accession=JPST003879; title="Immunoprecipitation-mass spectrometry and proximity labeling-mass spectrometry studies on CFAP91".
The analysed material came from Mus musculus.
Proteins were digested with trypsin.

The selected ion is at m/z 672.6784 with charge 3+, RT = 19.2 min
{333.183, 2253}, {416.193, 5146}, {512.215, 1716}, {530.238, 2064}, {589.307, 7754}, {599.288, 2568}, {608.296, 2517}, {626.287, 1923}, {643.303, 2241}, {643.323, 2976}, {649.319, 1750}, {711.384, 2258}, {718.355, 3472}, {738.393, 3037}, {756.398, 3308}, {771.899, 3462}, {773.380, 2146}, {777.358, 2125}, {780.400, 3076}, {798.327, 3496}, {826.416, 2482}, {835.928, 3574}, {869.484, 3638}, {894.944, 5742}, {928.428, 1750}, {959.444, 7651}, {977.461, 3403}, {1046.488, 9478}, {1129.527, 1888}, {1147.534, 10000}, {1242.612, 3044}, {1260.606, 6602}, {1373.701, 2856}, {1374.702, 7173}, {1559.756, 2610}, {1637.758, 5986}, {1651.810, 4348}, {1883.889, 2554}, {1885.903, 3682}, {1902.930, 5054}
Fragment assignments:
- internal TQW, 416.19
- y5, 589.31
- b5-NH3, 626.29
- b5, 643.32
- y6, 718.36
- b6-H2O, 738.39
- b6, 756.40
- y14++, 780.40
- b7, 869.48
- y16++, 894.94
- y9-H2O, 959.44
- y9, 977.46
- y10, 1046.49
- y11-H2O, 1129.53
- y11, 1147.53
- y12-H2O, 1242.61
- y12, 1260.61
- y13, 1373.70
- y14, 1559.76
- y17-NH3, 1885.90
- y17, 1902.93
Peptide call: INTQWLLTS[-18.0106]GTTEANAWK
Confidence: 0.35
Other possibilities: INTQWLLTSGT[-18.0106]TEANAWK (confidence 0.25); INTQWLLTSGTT[-18.0106]EANAWK (confidence 0.25)
Same sequence; the site is what is uncertain.
Source protein: Streptavidin (P22629) | Position in protein: 128-145 | Precursor neutral mass: 2015.013 Da